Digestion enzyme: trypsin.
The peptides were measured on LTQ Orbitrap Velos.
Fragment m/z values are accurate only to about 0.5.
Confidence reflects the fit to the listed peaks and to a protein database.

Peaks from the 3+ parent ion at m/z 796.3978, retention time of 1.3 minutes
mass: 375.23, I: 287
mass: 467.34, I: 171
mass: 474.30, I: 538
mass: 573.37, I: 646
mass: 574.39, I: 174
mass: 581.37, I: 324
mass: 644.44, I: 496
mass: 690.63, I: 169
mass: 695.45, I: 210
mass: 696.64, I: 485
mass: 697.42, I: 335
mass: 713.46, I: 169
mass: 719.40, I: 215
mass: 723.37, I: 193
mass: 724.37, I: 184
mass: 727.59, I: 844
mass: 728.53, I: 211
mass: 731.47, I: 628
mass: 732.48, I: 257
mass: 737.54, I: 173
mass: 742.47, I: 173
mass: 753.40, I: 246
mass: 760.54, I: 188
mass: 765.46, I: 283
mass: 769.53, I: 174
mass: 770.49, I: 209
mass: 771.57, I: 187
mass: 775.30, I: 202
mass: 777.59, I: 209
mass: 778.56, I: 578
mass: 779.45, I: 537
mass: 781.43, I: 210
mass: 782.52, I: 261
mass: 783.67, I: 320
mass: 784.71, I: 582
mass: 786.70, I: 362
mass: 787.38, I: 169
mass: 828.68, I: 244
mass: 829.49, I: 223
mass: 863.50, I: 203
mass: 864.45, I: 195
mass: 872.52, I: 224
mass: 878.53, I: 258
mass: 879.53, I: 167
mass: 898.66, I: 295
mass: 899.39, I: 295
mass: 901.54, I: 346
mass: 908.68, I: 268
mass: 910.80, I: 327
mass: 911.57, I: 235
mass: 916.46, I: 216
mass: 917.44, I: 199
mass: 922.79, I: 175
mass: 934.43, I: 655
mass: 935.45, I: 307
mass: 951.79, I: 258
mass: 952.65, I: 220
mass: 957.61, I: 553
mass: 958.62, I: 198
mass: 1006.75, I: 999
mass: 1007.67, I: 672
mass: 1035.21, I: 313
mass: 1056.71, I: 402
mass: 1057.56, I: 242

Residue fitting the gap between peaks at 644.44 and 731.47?
A residue mass of 87.03, that of serine (S), matches the observed gap of 87.03.

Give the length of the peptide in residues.
Peptide length = 21 residues.

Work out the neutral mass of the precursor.
2386.172 Da, the result of (m/z minus 1.00728) times 3.

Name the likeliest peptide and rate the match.
EQQVSFSQPYYEGLSAVVVTR 99%

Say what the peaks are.
375.23 -> y3 | 474.30 -> y4 | 573.37 -> y5 | 574.39 -> y5 13C | 644.44 -> y6 | 713.46 -> y7-H2O | 719.40 -> b6 | 727.59 -> y13++ | 731.47 -> y7 | 732.48 -> y7 13C | 863.50 -> b15-H2O++ | 872.52 -> b15++ | 901.54 -> y9 | 908.68 -> y16++ | 916.46 -> b8-H2O | 934.43 -> b8 | 935.45 -> b8 13C | 957.61 -> b17++ | 1056.71 -> b19++

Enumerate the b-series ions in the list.
b6, b8, b15, b17 and b19.

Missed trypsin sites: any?
No missed cleavages.